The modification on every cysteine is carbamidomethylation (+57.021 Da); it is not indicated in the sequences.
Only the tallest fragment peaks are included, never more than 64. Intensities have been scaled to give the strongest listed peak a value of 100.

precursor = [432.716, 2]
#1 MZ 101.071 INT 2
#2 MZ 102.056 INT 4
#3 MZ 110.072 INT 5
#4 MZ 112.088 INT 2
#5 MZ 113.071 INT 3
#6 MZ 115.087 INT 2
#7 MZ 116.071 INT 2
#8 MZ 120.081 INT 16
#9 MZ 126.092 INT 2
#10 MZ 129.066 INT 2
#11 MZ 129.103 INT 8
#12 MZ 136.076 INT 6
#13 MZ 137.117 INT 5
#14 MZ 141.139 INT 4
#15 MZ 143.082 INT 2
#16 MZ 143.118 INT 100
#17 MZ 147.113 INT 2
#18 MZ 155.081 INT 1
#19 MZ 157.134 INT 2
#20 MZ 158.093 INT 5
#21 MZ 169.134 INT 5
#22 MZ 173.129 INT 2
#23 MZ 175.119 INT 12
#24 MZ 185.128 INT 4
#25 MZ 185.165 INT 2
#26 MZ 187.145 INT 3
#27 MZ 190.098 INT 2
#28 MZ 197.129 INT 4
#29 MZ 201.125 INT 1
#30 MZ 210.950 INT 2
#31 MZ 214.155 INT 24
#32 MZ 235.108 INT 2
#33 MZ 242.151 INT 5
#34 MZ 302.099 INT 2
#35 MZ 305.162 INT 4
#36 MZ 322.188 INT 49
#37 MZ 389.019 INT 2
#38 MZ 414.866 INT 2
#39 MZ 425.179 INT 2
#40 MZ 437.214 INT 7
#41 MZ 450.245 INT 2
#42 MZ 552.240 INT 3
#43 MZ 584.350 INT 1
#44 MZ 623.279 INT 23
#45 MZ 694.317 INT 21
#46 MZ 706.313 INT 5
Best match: AVAGEHDR(+10.01) - 0.75; alternatively AVAGEDHR(+10.01) - 0.15
Peak annotations (top candidate): {"a2+": 143.12, "a3+": 214.16, "y5+": 623.28, "y6+": 694.32, "y3+": 437.21, "b3+": 242.15, "imm H": 110.07, "y1+": 185.13, "imm E": 102.06, "internal AG": 129.07, "internal AG-CO": 101.07}

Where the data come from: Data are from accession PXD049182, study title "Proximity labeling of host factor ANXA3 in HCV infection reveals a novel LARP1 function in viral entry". Sample conditions: organism: Homo sapiens; hepatitis C virus; strain: Huh7.5; material: cell lysate streptavidin pull-down; extract: biotinylated proteins, streptavidin enrichment, in-gel trypsin digest. Peptides were generated by digestion with trypsin. Fragmentation: HCD; instrument: Q Exactive.